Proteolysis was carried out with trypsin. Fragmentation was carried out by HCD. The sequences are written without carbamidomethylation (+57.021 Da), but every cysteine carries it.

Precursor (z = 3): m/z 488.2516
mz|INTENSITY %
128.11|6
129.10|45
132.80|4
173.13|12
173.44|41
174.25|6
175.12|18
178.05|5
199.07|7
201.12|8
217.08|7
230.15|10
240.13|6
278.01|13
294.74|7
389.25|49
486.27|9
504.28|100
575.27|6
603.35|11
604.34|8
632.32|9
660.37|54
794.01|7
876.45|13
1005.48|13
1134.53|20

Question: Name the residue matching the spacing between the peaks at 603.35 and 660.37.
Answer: The two peaks differ by 57.02; this matches glycine (G), residue mass 57.02.

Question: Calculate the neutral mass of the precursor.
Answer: Multiplying (m/z − 1.00728) by 3 gives a neutral mass of 1461.733 Da.

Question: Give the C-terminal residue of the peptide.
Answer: Arginine, written R.

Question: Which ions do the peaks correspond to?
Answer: [(173.13, "a2"), (175.12, "y1"), (199.07, "int ES-H2O"), (201.12, "b2"), (217.08, "int ES"), (230.15, "int TK"), (389.25, "y3"), (486.27, "y4-H2O"), (504.28, "y4"), (603.35, "y5"), (660.37, "y6"), (876.45, "y8"), (1005.48, "y9"), (1134.53, "y10")]

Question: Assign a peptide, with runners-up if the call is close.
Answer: VTKEESEGVDTLR
Confidence: high, 99%
Close rivals: none

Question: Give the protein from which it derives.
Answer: Dynein axonemal heavy chain 8 (Dnah8, Q91XQ0), residues 1398 to 1410.